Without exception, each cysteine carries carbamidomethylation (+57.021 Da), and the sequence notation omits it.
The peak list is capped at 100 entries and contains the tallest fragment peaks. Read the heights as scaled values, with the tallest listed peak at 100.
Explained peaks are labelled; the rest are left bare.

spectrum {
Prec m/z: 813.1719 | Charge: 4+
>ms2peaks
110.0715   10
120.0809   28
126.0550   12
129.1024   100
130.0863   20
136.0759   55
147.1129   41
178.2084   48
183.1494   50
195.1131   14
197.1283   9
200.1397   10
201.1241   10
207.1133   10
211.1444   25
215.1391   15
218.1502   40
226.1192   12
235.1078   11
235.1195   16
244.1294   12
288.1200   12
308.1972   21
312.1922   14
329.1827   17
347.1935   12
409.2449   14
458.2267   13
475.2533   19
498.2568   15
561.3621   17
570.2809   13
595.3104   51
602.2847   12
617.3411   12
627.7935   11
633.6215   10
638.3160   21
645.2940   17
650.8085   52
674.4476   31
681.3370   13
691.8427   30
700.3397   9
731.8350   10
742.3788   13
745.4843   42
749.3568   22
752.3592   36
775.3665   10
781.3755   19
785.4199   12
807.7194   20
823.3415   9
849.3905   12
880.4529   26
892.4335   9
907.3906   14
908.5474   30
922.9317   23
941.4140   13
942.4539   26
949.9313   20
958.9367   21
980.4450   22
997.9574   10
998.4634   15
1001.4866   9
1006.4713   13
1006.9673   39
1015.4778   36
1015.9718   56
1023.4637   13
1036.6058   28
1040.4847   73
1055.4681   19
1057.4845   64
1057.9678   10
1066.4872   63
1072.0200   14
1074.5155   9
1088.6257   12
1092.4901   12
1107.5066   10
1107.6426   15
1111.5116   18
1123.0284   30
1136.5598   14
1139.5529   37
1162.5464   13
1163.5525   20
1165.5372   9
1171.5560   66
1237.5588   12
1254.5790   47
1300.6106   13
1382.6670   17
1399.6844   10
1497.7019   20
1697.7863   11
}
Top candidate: none found
Measured neutral mass: 3248.658 Da

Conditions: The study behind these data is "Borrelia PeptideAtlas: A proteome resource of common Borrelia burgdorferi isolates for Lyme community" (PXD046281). The sample analysed here came from Borreliella burgdorferi. The sample: run type: fraction series; strain: B31-5A4; extract: total proteome, high pH reversed-phase fractionation; fraction: fraction 13.